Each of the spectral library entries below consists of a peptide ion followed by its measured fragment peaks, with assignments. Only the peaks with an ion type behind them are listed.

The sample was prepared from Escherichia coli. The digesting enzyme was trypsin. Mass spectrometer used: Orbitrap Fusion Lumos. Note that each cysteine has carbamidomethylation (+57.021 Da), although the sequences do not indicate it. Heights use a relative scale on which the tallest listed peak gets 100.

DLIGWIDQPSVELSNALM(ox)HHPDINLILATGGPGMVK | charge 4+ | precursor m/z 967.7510
```text
1) (159.092,22) Imm-W
2) (201.123,100) a2
3) (216.113,8) internal-GW-CO
4) (229.118,86) b2
5) (244.093,19) internal-DQ
6) (244.108,54) internal-GW
7) (342.202,20) b3
8) (357.177,18) internal-IDQ
9) (357.193,29) internal-IGW
10) (399.224,22) b4
11) (413.203,10) internal-PSVE
12) (472.220,18) internal-GWID
13) (531.297,13) y5
14) (557.308,11) a5
15) (585.303,13) b5
16) (588.318,10) y6
17) (645.340,24) y7
18) (746.387,28) y8
19) (817.424,33) y9
20) (930.509,41) y10
21) (976.508,21) y28(3+)
22) (1000.014,6) y19-H2O(2+)
23) (1043.591,14) y11
24) (1095.233,8) y31(3+)
25) (1176.266,5) y33(3+)
26) (1176.599,17) y33(3+)+i
27) (1201.619,14) y23(2+)
28) (1258.161,8) y24(2+)
29) (1299.646,6) b23(2+)
30) (1314.179,6) y25-NH3(2+)
31) (1322.684,14) y25(2+)
32) (1383.805,6) y14
33) (1432.262,17) y28-CH4SO(2+)
34) (1455.749,6) y28-NH3(2+)
35) (1464.257,33) y28(2+)
36) (1464.761,66) y28(2+)+i
37) (1595.882,29) y16
38) (1732.942,5) y17
39) (1733.944,6) y17+i
```
ID confidence: 0.99